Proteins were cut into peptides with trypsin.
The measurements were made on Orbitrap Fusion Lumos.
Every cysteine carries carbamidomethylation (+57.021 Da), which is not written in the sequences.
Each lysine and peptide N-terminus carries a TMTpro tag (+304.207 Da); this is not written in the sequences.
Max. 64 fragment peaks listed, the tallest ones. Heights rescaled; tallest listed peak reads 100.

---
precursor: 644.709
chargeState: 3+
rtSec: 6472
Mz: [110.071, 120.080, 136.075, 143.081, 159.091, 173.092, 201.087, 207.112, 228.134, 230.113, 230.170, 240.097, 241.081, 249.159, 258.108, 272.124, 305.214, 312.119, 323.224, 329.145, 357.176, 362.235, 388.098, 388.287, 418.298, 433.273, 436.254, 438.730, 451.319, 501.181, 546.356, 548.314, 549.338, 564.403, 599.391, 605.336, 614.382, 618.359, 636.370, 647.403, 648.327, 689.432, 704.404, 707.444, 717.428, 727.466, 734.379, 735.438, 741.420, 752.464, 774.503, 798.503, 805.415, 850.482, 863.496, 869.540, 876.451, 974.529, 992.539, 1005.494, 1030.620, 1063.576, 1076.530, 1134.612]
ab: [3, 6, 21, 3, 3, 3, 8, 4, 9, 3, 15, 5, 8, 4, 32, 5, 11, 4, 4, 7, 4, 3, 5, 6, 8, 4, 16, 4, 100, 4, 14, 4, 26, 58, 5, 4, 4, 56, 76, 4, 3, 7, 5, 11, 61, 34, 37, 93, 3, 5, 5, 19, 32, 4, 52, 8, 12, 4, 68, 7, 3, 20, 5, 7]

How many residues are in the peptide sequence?
The peptide has 12 residues.

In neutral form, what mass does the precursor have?
1931.105 Da. Working: subtract the proton mass 1.00728 from the m/z, then multiply by 3.

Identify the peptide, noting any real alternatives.
MLSVQEAAAYLK [99%]

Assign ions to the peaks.
y1 451.319
b4 735.438
b3 636.370
b6 992.539
b4-H2O 717.428
y2 564.403
b3-H2O 618.359
b5 863.496
y3 727.466
int. QE 258.108
b2 549.338
imm(Y) 136.075
b7 1063.576
y4 798.503
b1 436.254
tag ion 305.214
a4 707.444
int. VQ 228.134
y5 869.540
int. EA 201.087
int. QEA 329.145
b8 1134.612
int. QE-H2O 240.097
int. EAA 272.124
int. VQE 357.176
b6-H2O 974.529
int. AA 143.081
int. QE-CO 230.113
int. EA-CO 173.092

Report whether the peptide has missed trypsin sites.
No, none.

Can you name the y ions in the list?
y1, y2, y3, y4 and y5.

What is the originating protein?
Inner nuclear membrane protein Man1 (Lemd3, Q9WU40), residues 564 to 575.